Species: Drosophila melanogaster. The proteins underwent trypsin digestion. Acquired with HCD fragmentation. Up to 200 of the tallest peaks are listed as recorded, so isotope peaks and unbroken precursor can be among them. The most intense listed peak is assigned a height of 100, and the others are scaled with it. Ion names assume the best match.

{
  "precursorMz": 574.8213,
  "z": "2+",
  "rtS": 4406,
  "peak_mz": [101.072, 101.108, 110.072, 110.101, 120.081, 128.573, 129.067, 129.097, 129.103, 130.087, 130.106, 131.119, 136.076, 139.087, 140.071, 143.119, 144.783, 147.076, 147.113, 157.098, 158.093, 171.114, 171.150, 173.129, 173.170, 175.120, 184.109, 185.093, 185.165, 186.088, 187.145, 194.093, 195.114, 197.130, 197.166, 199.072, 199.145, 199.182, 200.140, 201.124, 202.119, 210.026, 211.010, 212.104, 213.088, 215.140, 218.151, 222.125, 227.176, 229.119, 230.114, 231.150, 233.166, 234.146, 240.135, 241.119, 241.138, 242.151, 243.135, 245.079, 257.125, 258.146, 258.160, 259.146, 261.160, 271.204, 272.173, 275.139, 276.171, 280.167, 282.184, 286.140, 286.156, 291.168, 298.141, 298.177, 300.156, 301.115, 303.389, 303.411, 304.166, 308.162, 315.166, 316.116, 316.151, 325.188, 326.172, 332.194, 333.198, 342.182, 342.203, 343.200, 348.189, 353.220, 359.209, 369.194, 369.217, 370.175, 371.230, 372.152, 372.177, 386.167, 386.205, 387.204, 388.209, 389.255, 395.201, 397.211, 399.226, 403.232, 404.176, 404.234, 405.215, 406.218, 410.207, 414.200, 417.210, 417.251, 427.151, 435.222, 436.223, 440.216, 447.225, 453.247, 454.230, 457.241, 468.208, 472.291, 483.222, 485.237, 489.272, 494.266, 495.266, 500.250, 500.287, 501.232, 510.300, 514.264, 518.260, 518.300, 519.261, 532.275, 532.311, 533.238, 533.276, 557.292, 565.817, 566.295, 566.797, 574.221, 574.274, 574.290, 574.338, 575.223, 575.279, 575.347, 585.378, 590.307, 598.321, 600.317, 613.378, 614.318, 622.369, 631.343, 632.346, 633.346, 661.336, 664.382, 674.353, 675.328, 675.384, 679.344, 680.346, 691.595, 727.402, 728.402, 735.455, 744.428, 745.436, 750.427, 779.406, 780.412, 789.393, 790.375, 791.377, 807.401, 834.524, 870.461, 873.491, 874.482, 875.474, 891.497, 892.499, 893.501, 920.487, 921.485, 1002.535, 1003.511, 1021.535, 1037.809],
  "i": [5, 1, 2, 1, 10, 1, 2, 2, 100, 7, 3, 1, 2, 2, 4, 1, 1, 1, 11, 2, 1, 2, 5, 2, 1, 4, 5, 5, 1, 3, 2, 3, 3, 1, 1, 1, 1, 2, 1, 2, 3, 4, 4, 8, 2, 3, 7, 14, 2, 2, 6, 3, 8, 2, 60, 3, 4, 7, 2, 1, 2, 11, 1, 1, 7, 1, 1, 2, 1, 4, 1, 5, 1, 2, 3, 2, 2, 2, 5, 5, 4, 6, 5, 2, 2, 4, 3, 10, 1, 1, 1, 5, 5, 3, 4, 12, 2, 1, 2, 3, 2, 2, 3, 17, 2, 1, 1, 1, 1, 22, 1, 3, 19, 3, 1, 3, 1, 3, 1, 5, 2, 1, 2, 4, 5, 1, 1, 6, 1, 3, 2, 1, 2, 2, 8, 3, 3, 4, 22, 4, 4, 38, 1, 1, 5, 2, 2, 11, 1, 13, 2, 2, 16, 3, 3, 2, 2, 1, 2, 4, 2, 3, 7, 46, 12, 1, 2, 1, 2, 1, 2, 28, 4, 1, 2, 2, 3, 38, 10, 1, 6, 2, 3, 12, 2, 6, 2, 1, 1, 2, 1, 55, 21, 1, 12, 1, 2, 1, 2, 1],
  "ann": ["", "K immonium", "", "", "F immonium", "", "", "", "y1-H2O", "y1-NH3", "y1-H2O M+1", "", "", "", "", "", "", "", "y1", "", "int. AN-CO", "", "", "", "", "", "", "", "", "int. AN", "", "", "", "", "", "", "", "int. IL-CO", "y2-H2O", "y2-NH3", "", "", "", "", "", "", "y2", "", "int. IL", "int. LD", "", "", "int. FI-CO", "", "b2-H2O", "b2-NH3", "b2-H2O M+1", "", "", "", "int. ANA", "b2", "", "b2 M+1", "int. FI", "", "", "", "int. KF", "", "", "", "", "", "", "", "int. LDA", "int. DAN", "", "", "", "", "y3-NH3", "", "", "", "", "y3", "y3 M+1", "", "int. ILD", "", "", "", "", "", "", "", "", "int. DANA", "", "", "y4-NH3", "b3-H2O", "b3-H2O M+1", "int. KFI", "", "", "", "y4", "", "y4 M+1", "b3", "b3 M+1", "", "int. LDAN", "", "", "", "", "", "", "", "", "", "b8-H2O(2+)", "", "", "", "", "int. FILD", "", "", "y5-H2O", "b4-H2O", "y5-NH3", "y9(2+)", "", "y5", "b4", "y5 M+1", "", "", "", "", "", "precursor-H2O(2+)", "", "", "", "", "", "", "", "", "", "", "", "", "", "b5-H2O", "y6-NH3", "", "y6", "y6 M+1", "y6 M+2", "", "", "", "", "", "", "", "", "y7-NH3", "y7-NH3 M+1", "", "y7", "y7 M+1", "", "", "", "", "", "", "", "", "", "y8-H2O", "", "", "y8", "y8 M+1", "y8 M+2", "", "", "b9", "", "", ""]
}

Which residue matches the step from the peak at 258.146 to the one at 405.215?
It works out to 147.069, which fits phenylalanine (F) (residue mass 147.068).

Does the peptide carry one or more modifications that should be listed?
Negative.

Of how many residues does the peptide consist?
10 residues.

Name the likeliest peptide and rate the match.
{"EKFILDANAK": "high, 99%"}